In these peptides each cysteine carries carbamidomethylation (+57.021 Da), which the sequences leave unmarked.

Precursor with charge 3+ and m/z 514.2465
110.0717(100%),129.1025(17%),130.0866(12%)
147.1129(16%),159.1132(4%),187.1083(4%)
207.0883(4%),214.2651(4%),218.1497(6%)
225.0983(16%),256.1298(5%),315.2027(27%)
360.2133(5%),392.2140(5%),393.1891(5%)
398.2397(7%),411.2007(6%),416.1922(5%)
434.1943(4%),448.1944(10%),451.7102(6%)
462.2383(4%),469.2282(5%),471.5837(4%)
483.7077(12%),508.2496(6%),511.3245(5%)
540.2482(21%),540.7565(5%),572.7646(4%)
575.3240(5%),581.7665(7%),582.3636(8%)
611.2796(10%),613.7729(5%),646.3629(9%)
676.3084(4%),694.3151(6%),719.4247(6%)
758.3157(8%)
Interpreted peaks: y_1 +K at 147.1129, y_2 +A at 218.1497, y_3 +P at 315.2027, y_4 +M[+15.9949] at 462.2383, y_5 +I at 575.3240, y_6 +A at 646.3629, y_7^2 +H at 392.2140, b_2 +HS at 225.0983, b_4 +SV at 411.2007, b_5 +E at 540.2482, b_6 +A at 611.2796, b_7 +M[+15.9949] at 758.3157, b_8^2 +H at 448.1944, b_9^2 +A at 483.7077, b_11^2 +IM[+15.9949] at 613.7729, y_1-H2O at 129.1025, y_1-NH3 at 130.0866, y_4-CH4SO at 398.2397, y_5-CH4SO at 511.3245, y_6-CH4SO at 582.3636, y_7-CH4SO at 719.4247, y_7-CH4SO^2 at 360.2133, b_2-H2O at 207.0883, b_4-H2O at 393.1891, b_7-CH4SO at 694.3151, precursor-H2O^3 at 508.2496, SV-CO internal at 159.1132, SV internal at 187.1083, Imm-H at 110.0717
Best candidate: HSSVEAM[+15.9949]HAIM[+15.9949]PAK (99%)
Matched intensity: 87%
Bond coverage: 11 of 13
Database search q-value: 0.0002
Taxon: Dreissena polymorpha

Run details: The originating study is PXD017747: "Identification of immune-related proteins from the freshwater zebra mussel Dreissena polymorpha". Material from Dreissena polymorpha was analysed. Peptides were produced with trypsin as the protease. MS instrument: Q Exactive HF.